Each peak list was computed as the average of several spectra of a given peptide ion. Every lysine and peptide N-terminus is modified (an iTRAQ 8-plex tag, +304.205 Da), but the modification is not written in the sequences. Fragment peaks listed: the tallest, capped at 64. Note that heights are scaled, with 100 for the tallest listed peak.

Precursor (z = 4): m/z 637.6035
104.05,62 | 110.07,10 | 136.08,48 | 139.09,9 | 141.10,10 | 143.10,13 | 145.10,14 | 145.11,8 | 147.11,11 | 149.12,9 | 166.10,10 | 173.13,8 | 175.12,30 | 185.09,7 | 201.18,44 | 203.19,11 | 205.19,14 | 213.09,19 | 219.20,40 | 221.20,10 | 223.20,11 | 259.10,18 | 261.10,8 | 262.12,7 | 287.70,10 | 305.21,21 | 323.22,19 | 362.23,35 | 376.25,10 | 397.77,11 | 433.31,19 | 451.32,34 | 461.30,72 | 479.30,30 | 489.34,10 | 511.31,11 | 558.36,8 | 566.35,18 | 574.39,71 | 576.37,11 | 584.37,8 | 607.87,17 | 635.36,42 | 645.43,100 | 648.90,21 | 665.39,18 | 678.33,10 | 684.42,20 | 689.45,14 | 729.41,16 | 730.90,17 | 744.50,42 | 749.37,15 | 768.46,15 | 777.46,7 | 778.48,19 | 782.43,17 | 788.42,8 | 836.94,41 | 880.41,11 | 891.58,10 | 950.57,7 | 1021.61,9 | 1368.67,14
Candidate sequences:
  GVLAVMPDMDKFPYTVR (0.99)
Modifications: only the fixed ones | Share of listed intensity explained: 52% | Organism: Escherichia coli
Assignments:
m/z 175.12: y(1)+
m/z 635.36: y(5)+
m/z 782.43: y(6)+
m/z 607.87: y(7)++
m/z 665.39: y(8)++
m/z 730.90: y(9)++
m/z 788.42: y(10)++
m/z 836.94: y(11)++
m/z 362.23: b(1)+
m/z 461.30: b(2)+
m/z 574.39: b(3)+
m/z 645.43: b(4)+
m/z 744.50: b(5)+
m/z 433.31: a(2)+
m/z 185.09: internal PD-CO
m/z 213.09: internal PD
m/z 104.05: immonium M
m/z 136.08: immonium Y
m/z 305.21: tag ion

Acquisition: Sample source (organism): Escherichia coli. Precursors were fragmented using HCD.